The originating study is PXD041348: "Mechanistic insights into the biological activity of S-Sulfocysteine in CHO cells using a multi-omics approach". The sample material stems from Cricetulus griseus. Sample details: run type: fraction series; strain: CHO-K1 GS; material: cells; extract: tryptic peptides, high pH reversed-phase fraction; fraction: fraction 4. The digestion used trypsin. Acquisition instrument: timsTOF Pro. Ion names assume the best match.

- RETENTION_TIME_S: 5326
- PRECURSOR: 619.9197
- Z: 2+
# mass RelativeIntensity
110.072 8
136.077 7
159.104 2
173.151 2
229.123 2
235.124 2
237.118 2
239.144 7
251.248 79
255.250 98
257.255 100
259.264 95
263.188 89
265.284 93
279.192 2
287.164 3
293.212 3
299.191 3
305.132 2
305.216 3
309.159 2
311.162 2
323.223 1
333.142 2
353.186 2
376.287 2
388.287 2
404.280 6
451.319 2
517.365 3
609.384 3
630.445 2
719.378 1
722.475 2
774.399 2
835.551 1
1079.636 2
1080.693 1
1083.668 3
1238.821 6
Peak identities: none made
Interpretation: no peptide assigned
Measured neutral mass: 1237.825 Da